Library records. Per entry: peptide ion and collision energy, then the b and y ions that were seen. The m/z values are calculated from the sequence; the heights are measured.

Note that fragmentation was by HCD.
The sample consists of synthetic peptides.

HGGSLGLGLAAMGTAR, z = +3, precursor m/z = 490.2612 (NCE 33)
m/z 175.12: 12 y1, m/z 195.09: 4 b2, m/z 246.16: 2 y2, m/z 252.11: 1 b3, m/z 255.13: 1 b6++, m/z 268.14: 2 y5++, m/z 311.67: 4 b7++, m/z 339.14: 3 b4, m/z 340.18: 17 b8++, m/z 347.20: 4 y3
m/z 396.72: 9 b9++, m/z 404.23: 51 y4, m/z 424.23: 2 y9++, m/z 432.24: 4 b10++, m/z 452.23: 4 b5, m/z 509.25: 40 b6, m/z 535.27: 50 y5, m/z 606.30: 64 y6, m/z 622.33: 11 b7, m/z 677.34: 66 y7
m/z 679.35: 100 b8, m/z 790.42: 6 y8, m/z 792.44: 19 b9, m/z 847.45: 11 y9, m/z 863.47: 7 b10, m/z 934.51: 7 b11

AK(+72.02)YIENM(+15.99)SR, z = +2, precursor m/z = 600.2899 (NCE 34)
m/z 175.12: 17 y1, m/z 262.15: 8 y2, m/z 272.16: 96 b2, m/z 409.19: 3 y3, m/z 435.22: 22 b3, m/z 523.23: 18 y4, m/z 652.27: 39 y5, m/z 765.36: 47 y6, m/z 928.42: 100 y7

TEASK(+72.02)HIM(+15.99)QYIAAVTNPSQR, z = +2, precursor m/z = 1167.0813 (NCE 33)
m/z 175.12: 41 y1, m/z 487.26: 85 y4, m/z 702.35: 53 y6, m/z 726.34: 100 b6, m/z 801.42: 43 y7, m/z 839.43: 60 b7, m/z 872.46: 60 y8, m/z 943.50: 83 y9, m/z 1056.58: 53 y10, m/z 1219.64: 51 y11

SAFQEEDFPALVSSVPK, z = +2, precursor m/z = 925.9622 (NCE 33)
m/z 147.11: 22 y1, m/z 159.08: 16 b2, m/z 244.17: 100 y2, m/z 306.14: 26 b3, m/z 343.23: 10 y3, m/z 430.27: 11 y4, m/z 434.20: 10 b4, m/z 517.30: 52 y5, m/z 563.25: 13 b5, m/z 616.37: 20 y6
m/z 729.45: 8 y7, m/z 800.49: 6 y8, m/z 807.32: 8 b7, m/z 897.54: 83 y9, m/z 954.38: 5 b8, m/z 1044.61: 31 y10, m/z 1159.64: 24 y11, m/z 1288.68: 31 y12, m/z 1417.72: 30 y13, m/z 1545.78: 3 y14
m/z 1704.81: 4 b16

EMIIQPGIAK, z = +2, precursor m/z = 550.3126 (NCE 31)
m/z 147.11: 15 y1, m/z 218.15: 21 y2, m/z 261.09: 41 b2, m/z 331.23: 3 y3, m/z 363.73: 1 y7++, m/z 374.17: 11 b3, m/z 388.26: 5 y4, m/z 485.31: 100 y5, m/z 487.26: 5 b4, m/z 613.37: 14 y6
m/z 726.45: 39 y7, m/z 769.39: 1 b7, m/z 839.53: 22 y8, m/z 882.48: 1 b8, m/z 953.51: 1 b9, m/z 970.58: 1 y9

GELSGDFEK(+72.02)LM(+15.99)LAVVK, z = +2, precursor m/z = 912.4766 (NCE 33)
m/z 147.11: 46 y1, m/z 187.07: 100 b2, m/z 246.18: 47 y2, m/z 300.16: 45 b3, m/z 345.25: 30 y3, m/z 387.19: 27 b4, m/z 416.29: 45 y4, m/z 529.37: 21 y5, m/z 676.41: 26 y6, m/z 740.36: 30 b13++
m/z 789.49: 26 y7, m/z 989.61: 23 y8, m/z 1118.65: 24 y9, m/z 1265.72: 17 y10

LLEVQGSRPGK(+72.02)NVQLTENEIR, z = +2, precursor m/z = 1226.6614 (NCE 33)
m/z 175.12: 79 y1, m/z 227.18: 51 b2, m/z 288.20: 100 y2, m/z 356.22: 55 b3, m/z 417.25: 9 y3, m/z 455.29: 12 b4, m/z 531.29: 41 y4, m/z 660.33: 14 y5, m/z 761.38: 20 y6, m/z 863.47: 8 y14++
m/z 874.46: 11 y7, m/z 883.50: 52 b8, m/z 906.98: 9 y15++, m/z 935.49: 12 y16++, m/z 999.52: 8 y17++, m/z 1002.52: 19 y8, m/z 1037.57: 6 b10, m/z 1049.06: 77 y18++, m/z 1101.59: 18 y9, m/z 1215.63: 22 y10
m/z 1237.69: 9 b11, m/z 1351.73: 12 b12, m/z 1415.75: 6 y11, m/z 1450.80: 15 b13, m/z 1472.77: 6 y12, m/z 1569.82: 99 y13, m/z 1578.86: 13 b14, m/z 1691.94: 16 b15, m/z 1922.03: 20 b17

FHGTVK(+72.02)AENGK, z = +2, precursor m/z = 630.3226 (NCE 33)
m/z 147.11: 8 y1, m/z 204.13: 45 y2, m/z 285.13: 100 b2, m/z 342.16: 12 b3, m/z 443.20: 3 b4, m/z 542.27: 7 b5, m/z 557.27: 40 b10++, m/z 742.39: 8 b6, m/z 813.43: 5 b7, m/z 942.47: 5 b8

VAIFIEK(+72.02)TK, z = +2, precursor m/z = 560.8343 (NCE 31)
m/z 147.11: 12 y1, m/z 171.11: 77 b2, m/z 248.16: 10 y2, m/z 284.20: 23 b3, m/z 345.71: 2 y5++, m/z 419.24: 4 y6++, m/z 431.27: 9 b4, m/z 448.28: 22 y3, m/z 475.78: 3 y7++, m/z 544.35: 1 b5
m/z 577.32: 41 y4, m/z 673.39: 1 b6, m/z 690.40: 76 y5, m/z 837.47: 100 y6, m/z 873.51: 1 b7, m/z 950.56: 36 y7, m/z 1021.59: 18 y8

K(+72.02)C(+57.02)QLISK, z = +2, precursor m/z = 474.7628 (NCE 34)
m/z 147.11: 100 y1, m/z 234.14: 31 y2, m/z 347.23: 68 y3, m/z 460.31: 35 y4

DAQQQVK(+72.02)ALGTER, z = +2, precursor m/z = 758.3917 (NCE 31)
m/z 175.12: 100 y1, m/z 187.07: 41 b2, m/z 304.16: 3 y2, m/z 315.13: 36 b3, m/z 405.21: 14 y3, m/z 443.19: 43 b4, m/z 462.23: 63 y4, m/z 537.30: 1 y9++, m/z 571.25: 14 b5, m/z 575.31: 22 y5
m/z 601.33: 5 y10++, m/z 646.35: 53 y6, m/z 665.36: 3 y11++, m/z 670.32: 13 b6, m/z 846.47: 27 y7, m/z 945.54: 11 y8, m/z 1073.59: 14 y9, m/z 1201.65: 7 y10

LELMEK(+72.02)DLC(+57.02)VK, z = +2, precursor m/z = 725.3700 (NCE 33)
m/z 147.11: 11 y1, m/z 243.13: 100 b2, m/z 246.18: 7 y2, m/z 356.22: 27 b3, m/z 487.26: 2 b4, m/z 616.30: 1 b5, m/z 816.42: 2 b6, m/z 931.44: 2 b7

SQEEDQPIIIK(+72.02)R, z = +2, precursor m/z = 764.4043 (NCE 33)
m/z 175.12: 83 y1, m/z 216.10: 44 b2, m/z 345.14: 16 b3, m/z 488.32: 21 y3, m/z 601.40: 16 y4, m/z 811.54: 100 y6, m/z 939.60: 20 y7, m/z 1054.63: 15 y8, m/z 1183.67: 13 y9, m/z 1312.71: 13 y10

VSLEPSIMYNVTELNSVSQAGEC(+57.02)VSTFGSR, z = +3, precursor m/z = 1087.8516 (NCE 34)
m/z 175.12: 100 y1, m/z 466.24: 23 y4, m/z 654.32: 56 y6, m/z 913.42: 21 y8, m/z 1042.46: 33 y9, m/z 1099.48: 70 y10, m/z 1170.52: 41 y11, m/z 1298.58: 30 y12, m/z 1385.61: 70 y13, m/z 1417.16: 61 y26++